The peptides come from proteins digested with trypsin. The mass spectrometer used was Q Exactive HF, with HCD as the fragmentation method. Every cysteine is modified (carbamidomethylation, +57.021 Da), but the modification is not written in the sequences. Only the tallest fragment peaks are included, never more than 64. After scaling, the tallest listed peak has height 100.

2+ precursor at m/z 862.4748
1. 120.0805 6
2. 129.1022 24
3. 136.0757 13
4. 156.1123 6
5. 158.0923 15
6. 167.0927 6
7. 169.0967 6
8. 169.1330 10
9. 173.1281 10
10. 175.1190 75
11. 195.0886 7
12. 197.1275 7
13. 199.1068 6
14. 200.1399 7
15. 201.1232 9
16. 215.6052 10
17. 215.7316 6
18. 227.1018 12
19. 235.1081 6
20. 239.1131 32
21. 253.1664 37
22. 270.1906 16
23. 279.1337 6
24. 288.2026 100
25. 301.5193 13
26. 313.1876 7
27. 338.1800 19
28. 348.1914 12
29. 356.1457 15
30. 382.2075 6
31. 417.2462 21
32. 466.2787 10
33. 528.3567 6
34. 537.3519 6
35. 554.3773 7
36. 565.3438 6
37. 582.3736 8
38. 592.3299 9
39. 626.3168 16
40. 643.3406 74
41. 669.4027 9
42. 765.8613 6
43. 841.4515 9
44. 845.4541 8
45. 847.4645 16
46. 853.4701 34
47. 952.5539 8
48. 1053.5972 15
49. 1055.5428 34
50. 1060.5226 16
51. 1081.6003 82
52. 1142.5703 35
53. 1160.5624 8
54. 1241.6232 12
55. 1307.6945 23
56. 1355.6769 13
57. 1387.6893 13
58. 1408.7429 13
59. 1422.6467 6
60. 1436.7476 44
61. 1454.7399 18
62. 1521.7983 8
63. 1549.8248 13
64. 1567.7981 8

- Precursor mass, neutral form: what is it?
  First m/z − 1.00728, then × 2: 1722.935 Da.

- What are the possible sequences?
  LRVNVSPSVEPEELR
Estimated confidence: 99%
Other possibilities: none

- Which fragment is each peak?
  158.0923  y1-17
175.1190  y1
199.1068  int(EP-28)
227.1018  int(EP)
253.1664  b2-17
270.1906  b2
288.2026  y2
313.1876  int(VNV)
356.1457  int(EPE)
417.2462  y3
466.2787  b4-17
554.3773  a5
565.3438  b5-17
582.3736  b5
626.3168  y5-17
643.3406  y5
669.4027  b6
853.4701  precursor-18^2
952.5539  b9
1053.5972  a10
1055.5428  y9
1081.6003  b10
1142.5703  y10
1241.6232  y11
1307.6945  b12
1355.6769  y12
1408.7429  a13
1436.7476  b13
1454.7399  y13
1549.8248  b14